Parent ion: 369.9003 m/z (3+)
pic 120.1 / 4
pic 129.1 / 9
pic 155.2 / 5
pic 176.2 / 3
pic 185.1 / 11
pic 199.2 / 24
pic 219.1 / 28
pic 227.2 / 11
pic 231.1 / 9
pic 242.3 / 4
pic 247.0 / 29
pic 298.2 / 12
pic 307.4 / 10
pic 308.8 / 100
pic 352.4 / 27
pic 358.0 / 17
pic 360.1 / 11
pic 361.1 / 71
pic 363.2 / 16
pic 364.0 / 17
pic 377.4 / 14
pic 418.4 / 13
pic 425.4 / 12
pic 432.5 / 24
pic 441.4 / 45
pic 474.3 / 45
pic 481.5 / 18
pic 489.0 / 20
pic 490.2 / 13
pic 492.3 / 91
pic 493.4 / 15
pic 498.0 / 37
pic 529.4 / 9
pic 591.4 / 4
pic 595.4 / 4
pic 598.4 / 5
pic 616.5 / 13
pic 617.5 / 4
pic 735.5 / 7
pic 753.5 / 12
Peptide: LLKHPTIASK 0.99
PTMs: none
Chemical formula: C51H90N14O13
Monoisotopic mass: 1106.6812 Da
Mass error: -1.9 ppm
Intensity explained: 67%
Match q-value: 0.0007
Protein match: Phosphoribosylformylglycinamidine synthase subunit PurL (purL, A6QFS7)
Protein's organism: Staphylococcus aureus
Observed mass: 1106.679 Da
Order not fixed by the main ion series: P5-T6, I7-S9
Interpreted peaks:
pic 120.1 / 4 = none
pic 129.1 / 9 = none
pic 155.2 / 5 = none
pic 176.2 / 3 = none
pic 185.1 / 11 = none
pic 199.2 / 24 = a2
pic 219.1 / 28 = none
pic 227.2 / 11 = b2
pic 231.1 / 9 = b6+++
pic 242.3 / 4 = none
pic 247.0 / 29 = b4++
pic 298.2 / 12 = none
pic 307.4 / 10 = none
pic 308.8 / 100 = y6++
pic 352.4 / 27 = none
pic 358.0 / 17 = none
pic 360.1 / 11 = none
pic 361.1 / 71 = none
pic 363.2 / 16 = none
pic 364.0 / 17 = precursor-H2O+++
pic 377.4 / 14 = y7++
pic 418.4 / 13 = y4
pic 425.4 / 12 = none
pic 432.5 / 24 = y8-H2O++
pic 441.4 / 45 = y8++
pic 474.3 / 45 = b4-H2O
pic 481.5 / 18 = b9++
pic 489.0 / 20 = y9-H2O++
pic 490.2 / 13 = none
pic 492.3 / 91 = b4
pic 493.4 / 15 = b4 13C
pic 498.0 / 37 = y9++
pic 529.4 / 9 = none
pic 591.4 / 4 = none
pic 595.4 / 4 = none
pic 598.4 / 5 = y6-H2O
pic 616.5 / 13 = y6
pic 617.5 / 4 = y6 13C
pic 735.5 / 7 = y7-H2O
pic 753.5 / 12 = y7

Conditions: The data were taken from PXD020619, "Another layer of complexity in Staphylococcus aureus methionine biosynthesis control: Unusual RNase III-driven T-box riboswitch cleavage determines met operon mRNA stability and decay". Taxonomy: Staphylococcus aureus subsp. aureus str. Newman. Protease: trypsin. Fragment tolerance: 0.5 m/z.